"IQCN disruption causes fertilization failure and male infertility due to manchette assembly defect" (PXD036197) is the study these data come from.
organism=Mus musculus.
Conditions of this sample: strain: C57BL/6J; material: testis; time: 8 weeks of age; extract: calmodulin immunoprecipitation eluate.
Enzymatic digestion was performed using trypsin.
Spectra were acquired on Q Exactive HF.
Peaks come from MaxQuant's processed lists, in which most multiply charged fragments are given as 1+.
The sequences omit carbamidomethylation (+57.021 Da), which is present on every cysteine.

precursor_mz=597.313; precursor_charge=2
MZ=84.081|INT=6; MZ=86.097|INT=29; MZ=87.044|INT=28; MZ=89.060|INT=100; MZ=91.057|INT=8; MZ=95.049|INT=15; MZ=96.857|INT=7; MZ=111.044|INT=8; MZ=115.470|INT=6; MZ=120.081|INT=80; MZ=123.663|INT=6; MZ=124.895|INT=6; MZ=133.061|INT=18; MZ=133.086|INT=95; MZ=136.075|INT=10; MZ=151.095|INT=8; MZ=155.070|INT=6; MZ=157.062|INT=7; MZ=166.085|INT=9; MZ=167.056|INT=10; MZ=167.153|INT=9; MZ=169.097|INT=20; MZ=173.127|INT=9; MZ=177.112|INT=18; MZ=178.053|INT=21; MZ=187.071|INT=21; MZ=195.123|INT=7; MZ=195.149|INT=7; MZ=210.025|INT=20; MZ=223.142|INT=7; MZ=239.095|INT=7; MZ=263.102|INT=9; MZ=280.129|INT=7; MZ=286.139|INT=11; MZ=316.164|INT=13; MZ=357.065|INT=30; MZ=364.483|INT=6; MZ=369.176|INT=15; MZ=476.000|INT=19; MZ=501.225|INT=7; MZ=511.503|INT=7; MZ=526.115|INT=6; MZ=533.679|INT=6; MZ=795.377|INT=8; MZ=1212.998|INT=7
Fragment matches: 133.06 [y1 +N], 280.13 [y2 +F], 187.07 [b2 +DA], 286.14 [b3 +V], 263.10 [y2-NH3], 316.16 [int(PAF)], 86.10 [L/I immonium], 120.08 [F immonium]
Proposed sequence: DAVITVPAFFN (about even, 55%)
Observed mass: 1192.611 Da